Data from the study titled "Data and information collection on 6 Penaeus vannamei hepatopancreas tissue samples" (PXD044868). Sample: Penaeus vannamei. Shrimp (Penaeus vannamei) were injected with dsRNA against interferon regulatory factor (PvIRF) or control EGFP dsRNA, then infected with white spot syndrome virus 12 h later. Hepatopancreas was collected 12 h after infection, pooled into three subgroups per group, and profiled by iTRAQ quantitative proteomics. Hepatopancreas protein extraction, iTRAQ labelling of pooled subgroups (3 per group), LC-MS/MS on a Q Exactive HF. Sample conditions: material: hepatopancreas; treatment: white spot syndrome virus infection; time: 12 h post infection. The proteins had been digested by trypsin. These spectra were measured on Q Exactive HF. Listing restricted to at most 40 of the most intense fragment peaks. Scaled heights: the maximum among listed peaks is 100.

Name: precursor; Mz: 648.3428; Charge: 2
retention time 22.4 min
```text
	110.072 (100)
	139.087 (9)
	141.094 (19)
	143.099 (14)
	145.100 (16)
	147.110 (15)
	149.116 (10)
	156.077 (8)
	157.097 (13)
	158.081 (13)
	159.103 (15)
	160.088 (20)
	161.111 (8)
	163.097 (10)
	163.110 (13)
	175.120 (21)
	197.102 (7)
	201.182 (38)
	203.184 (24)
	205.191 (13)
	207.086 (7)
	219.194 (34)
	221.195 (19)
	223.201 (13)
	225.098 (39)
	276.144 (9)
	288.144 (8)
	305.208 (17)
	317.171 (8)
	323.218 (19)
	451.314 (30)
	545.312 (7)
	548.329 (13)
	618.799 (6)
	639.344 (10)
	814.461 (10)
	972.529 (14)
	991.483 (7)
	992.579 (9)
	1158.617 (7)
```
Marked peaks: immonium H at 110.072; b2 at 225.098; y1 at 451.314; y6 at 972.529; y4 at 814.461; precursor-18(2+) at 639.344; a2 at 197.102; b2-18 at 207.086; y8 at 1158.617
Likeliest peptide: HSVSASFEK(itraq8), near certain
Molecular formula: C50[13C]7H90N15[15N]O18 | Monoisotopic mass: 1294.6824 Da | Mass error: -8.8 ppm | Backbone bonds with an ion: 5 of 8 | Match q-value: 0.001 | Source protein: Beta-1,3-glucan binding protein (C7M84_011250, A0A423T1V1) | Position in protein: 341-349 | Organism: Penaeus vannamei | Measured neutral mass: 1294.671 Da